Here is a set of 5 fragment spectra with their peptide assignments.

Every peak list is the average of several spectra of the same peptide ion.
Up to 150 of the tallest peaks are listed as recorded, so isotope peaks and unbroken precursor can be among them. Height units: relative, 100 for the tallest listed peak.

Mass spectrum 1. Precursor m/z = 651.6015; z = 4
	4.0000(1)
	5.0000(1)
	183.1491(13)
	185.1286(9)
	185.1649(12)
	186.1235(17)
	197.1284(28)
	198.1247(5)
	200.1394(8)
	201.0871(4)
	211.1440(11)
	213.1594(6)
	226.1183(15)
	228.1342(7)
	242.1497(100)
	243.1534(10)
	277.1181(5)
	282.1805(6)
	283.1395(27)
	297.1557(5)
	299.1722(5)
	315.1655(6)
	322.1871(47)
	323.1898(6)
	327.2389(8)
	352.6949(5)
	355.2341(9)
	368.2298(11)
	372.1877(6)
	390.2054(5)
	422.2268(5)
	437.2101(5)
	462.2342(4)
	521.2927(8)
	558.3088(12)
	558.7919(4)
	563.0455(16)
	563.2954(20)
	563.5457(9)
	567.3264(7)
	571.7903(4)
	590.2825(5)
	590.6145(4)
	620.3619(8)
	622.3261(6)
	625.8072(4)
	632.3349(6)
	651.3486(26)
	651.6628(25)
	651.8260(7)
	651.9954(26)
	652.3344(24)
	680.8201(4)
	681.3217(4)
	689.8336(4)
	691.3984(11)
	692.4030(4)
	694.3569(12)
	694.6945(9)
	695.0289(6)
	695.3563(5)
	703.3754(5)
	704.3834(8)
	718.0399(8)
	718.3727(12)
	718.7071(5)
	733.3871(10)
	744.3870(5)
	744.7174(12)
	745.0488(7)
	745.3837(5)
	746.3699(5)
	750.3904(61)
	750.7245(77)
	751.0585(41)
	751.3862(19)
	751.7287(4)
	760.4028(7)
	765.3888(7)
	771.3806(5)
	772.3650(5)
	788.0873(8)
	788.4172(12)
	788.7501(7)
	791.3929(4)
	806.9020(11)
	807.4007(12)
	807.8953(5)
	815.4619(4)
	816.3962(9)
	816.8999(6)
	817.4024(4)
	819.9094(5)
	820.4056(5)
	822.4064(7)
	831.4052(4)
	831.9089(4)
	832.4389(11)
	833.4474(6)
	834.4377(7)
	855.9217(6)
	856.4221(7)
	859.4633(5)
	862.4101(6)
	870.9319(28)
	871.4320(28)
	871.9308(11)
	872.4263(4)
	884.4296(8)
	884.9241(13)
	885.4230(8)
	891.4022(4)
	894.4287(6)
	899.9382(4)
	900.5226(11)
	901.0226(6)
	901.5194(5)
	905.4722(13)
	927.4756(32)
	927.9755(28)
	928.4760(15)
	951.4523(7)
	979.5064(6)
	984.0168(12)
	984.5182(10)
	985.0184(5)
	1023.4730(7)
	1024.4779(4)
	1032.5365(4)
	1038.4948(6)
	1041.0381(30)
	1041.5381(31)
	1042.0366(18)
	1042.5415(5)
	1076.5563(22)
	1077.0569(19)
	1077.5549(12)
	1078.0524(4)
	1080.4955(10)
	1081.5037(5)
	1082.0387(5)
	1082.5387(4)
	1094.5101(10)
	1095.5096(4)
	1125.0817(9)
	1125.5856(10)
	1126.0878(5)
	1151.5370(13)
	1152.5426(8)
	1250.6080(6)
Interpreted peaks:
- y4, 567.3264
- y5 +H, 704.3834
- y5++, 352.6949
- y7 +GA, 832.4389
- y8 +F, 979.5064
- y9++ +Y, 571.7903
- y12++ +QRD, 771.3806
- y13++ +A, 806.9020
- y14++ +Q, 870.9319
- y15++ +I, 927.4756
- y16++ +L, 984.0168
- y17++ +N, 1041.0381
- y17+++, 694.3569
- y18++ +A, 1076.5563
- y18+++, 718.0399
- y19++ +P, 1125.0817
- y19+++, 750.3904
- y20+++ +L, 788.0873
- b3 +AAV, 242.1497
- b4 +L, 355.2341
- y14-NH3++, 862.4101
- a4, 327.2389
- internal-LP-CO, 183.1491
- internal-VL-CO, 185.1649
- internal-NL-CO, 200.1394
- internal-LP, 211.1440
- internal-VL, 213.1594
- internal-NL, 228.1342
- internal-LPA, 282.1805
- internal-PAN, 283.1395
- internal-ANL, 299.1722
- b3 13C, 243.1534
- y17+++ 13C, 694.6945
- y17+++ 13C2, 695.0289
- y17+++ 13C3, 695.3563
- y18+++ 13C, 718.3727
- y18+++ 13C2, 718.7071
- y19+++ 13C, 750.7245
- y19+++ 13C2, 751.0585
- y19+++ 13C3, 751.3862
- y20+++ 13C, 788.4172
- y20+++ 13C2, 788.7501
- y13++ 13C, 807.4007
- y13++ 13C2, 807.8953
- y7 13C, 833.4474
- y14++ 13C, 871.4320
- y14++ 13C2, 871.9308
- y14++ 13C3, 872.4263
- y15++ 13C, 927.9755
- y15++ 13C2, 928.4760
- y16++ 13C, 984.5182
- y16++ 13C2, 985.0184
- y17++ 13C, 1041.5381
- y17++ 13C2, 1042.0366
- y17++ 13C3, 1042.5415
- y18++ 13C, 1077.0569
- y18++ 13C2, 1077.5549
- y18++ 13C3, 1078.0524
- y19++ 13C, 1125.5856
- y19++ 13C2, 1126.0878
Leading candidate: AAVLPANLIQAQRDYFGAHTYKR [99%]
Chemical formula: C118H183N35O32; Backbone bonds with an ion: 14 of 22; Residues whose order the peaks leave open: A1-V3, Q12-D14, G17-A18, T20-R23

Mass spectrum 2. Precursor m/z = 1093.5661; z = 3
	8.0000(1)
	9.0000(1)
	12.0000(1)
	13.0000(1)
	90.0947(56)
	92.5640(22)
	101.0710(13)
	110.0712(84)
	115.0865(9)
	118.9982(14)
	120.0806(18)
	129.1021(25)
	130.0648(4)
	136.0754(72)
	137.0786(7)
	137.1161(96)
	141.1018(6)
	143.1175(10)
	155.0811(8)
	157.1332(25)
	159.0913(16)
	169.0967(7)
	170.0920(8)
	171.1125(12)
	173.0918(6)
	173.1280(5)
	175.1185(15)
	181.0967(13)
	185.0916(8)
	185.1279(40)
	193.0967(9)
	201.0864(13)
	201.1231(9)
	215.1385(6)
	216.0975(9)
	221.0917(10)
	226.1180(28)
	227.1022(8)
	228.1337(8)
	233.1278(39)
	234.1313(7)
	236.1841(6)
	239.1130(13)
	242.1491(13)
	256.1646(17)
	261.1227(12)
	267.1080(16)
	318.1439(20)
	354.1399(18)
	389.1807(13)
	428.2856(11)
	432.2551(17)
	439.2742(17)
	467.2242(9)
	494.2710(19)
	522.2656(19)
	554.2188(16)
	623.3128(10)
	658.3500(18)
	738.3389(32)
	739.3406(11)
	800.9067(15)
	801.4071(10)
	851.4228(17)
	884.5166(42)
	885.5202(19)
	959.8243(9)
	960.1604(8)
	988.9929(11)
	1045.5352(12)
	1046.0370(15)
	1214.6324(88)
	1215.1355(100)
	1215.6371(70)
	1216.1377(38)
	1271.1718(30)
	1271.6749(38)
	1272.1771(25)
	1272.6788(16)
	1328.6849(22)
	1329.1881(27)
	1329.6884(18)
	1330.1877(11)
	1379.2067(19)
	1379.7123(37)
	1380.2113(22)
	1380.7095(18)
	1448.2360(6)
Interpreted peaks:
- y1 +R, 175.1185
- y4 +TVG, 432.2551
- y6 +PE, 658.3500
- y8 +LL, 884.5166
- y15++, 800.9067
- y18++ +YNV, 988.9929
- y19++ +L, 1045.5352
- y22++ +PQI, 1214.6324
- y23++ +L, 1271.1718
- y24++ +D, 1328.6849
- y25++ +T, 1379.2067
- b2 +AI, 185.1279
- b3 +A, 256.1646
- b5 +EH, 522.2656
- b6 +T, 623.3128
- b7 +D, 738.3389
- b8 +L, 851.4228
- a2, 157.1332
- a5, 494.2710
- internal-AE-CO, 173.0918
- internal-TV-CO, 173.1280
- internal-PS, 185.0916
- internal-AE, 201.0864
- internal-TV, 201.1231
- internal-PQ, 226.1180
- internal-PE, 227.1022
- internal-HT, 239.1130
- internal-QI, 242.1491
- internal-EH, 267.1080
- internal-HTD, 354.1399
- internal-HTDL, 467.2242
- immonium Q, 101.0710
- immonium H, 110.0712
- immonium Y, 136.0754
- immonium Y 13C, 137.0786
- b7 13C, 739.3406
- y15++ 13C, 801.4071
- y8 13C, 885.5202
- y19++ 13C, 1046.0370
- y22++ 13C, 1215.1355
- y22++ 13C2, 1215.6371
- y22++ 13C3, 1216.1377
- y23++ 13C, 1271.6749
- y23++ 13C2, 1272.1771
- y23++ 13C3, 1272.6788
- y24++ 13C, 1329.1881
- y24++ 13C2, 1329.6884
- y24++ 13C3, 1330.1877
- y25++ 13C, 1379.7123
- y25++ 13C2, 1380.2113
- y25++ 13C3, 1380.7095
Leading candidate: AIAEHTDLPQILYNVPSRTGCDLLPETVGR [90%]
Chemical formula: C143H232N40O46S; Backbone bonds with an ion: 13 of 29; Residues whose order the peaks leave open: A1-I2, E4-H5, P9-I11, Y13-V15, P16-D22, P25-E26, T27-G29

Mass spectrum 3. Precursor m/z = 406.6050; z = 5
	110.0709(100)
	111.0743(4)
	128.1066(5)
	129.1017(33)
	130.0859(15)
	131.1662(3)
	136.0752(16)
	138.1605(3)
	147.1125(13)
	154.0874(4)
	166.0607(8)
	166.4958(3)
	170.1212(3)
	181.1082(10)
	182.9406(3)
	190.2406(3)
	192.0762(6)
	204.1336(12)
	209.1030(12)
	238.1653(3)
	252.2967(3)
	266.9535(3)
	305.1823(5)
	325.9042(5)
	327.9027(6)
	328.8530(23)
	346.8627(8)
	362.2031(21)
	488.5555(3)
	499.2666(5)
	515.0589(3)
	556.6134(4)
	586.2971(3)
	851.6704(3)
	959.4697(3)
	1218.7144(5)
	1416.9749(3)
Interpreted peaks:
- y1 +K, 147.1125
- y2 +G, 204.1336
- y3 +T, 305.1823
- y4 +G, 362.2031
- y5 +H, 499.2666
- y6 +S, 586.2971
- b2 +AH, 209.1030
- b14+++, 556.6134
- y1-H2O, 129.1017
- y1-NH3, 130.0859
- a2, 181.1082
- immonium H, 110.0709
- immonium H 13C, 111.0743
Leading candidate: AHERDEARDLLHSHGTGK [90%]
Chemical formula: C83H133N31O29; Backbone bonds with an ion: 7 of 17; Residues whose order the peaks leave open: A1-H2, E3-H12

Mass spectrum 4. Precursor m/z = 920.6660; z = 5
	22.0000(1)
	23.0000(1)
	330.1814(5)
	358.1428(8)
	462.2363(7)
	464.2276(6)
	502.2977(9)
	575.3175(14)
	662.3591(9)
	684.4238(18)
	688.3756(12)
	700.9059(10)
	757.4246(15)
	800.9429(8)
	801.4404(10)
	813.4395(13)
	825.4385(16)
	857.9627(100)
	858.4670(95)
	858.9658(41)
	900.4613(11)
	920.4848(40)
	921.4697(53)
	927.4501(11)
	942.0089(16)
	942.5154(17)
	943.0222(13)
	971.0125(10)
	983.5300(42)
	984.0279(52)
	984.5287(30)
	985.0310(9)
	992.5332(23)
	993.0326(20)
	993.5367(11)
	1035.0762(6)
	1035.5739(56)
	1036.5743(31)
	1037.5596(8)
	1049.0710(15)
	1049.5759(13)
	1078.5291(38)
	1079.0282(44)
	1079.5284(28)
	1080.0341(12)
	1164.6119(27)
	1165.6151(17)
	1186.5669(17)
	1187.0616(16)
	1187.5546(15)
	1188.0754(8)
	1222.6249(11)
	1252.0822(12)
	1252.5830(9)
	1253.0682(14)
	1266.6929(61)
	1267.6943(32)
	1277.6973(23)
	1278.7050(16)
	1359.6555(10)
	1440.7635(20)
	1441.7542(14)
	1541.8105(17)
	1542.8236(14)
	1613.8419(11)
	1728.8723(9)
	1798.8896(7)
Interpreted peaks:
- y4, 502.2977
- y5 +W, 688.3756
- y6 +H, 825.4385
- y8 +PI, 1035.5739
- y9 +E, 1164.6119
- y10 +I, 1277.6973
- y11 +Y, 1440.7635
- y12 +T, 1541.8105
- y18++, 1078.5291
- y20++ +TD, 1186.5669
- y21++ +M, 1252.0822
- b13++, 757.4246
- b14++ +S, 800.9429
- b15++ +N, 857.9627
- b17++ +PA, 942.0089
- b18++ +T, 992.5332
- b19++ +I, 1049.0710
- b22++ +MTD, 1222.6249
- b18-H2O++, 983.5300
- internal-PEM, 358.1428
- b14++ 13C, 801.4404
- b15++ 13C, 858.4670
- b15++ 13C2, 858.9658
- b17++ 13C, 942.5154
- b17++ 13C2, 943.0222
- b18-H2O++ 13C, 984.0279
- b18-H2O++ 13C2, 984.5287
- b18-H2O++ 13C3, 985.0310
- b18++ 13C, 993.0326
- b18++ 13C2, 993.5367
- y8 13C, 1036.5743
- b19++ 13C, 1049.5759
- y18++ 13C, 1079.0282
- y18++ 13C2, 1079.5284
- y18++ 13C3, 1080.0341
- y9 13C, 1165.6151
- y20++ 13C, 1187.0616
- y20++ 13C2, 1187.5546
- y20++ 13C3, 1188.0754
- y21++ 13C, 1252.5830
- y21++ 13C2, 1253.0682
- y10 13C, 1278.7050
- y11 13C, 1441.7542
- y12 13C, 1542.8236
Leading candidate: ALREEGYRVILVNSNPATIMTDPEMADATYIEPIHWEVVR [90%]
Chemical formula: C204H320N54O63S2; Backbone bonds with an ion: 16 of 39; Residues whose order the peaks leave open: A1-N13, P16-A17, T21-D22, P23-A28, P33-I34, E37-R40

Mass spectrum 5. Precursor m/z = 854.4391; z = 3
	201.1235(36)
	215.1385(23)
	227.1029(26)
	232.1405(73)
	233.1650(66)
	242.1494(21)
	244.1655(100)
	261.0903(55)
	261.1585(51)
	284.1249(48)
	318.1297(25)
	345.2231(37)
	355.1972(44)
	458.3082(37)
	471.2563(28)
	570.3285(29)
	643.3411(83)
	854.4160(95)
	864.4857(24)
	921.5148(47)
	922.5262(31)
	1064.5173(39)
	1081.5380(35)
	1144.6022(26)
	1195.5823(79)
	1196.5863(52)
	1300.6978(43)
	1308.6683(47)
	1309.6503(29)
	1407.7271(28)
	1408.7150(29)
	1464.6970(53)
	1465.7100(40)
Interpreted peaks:
- y2 +GR, 232.1405
- y3 +L, 345.2231
- y4 +L, 458.3082
- y8, 864.4857
- y9 +G, 921.5148
- y10 +C(+57.02), 1081.5380
- y11 +N, 1195.5823
- y12 +I, 1308.6683
- y13 +V, 1407.7271
- b5, 471.2563
- b6 +V, 570.3285
- y10-NH3, 1064.5173
- internal-PGE, 284.1249
- y9 13C, 922.5262
- y11 13C, 1196.5863
- y12 13C, 1309.6503
- y13 13C, 1408.7150
Leading candidate: AASQLVN(+0.98)PGESVVINC(+57.02)GSTAFLLGR [90%]
Chemical formula: C110H181N31O37S; Backbone bonds with an ion: 11 of 24; Residues whose order the peaks leave open: A1-L5, N7-V12, S18-F21, G24-R25

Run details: Species sampled: Escherichia coli. The experiment used HCD for fragmentation.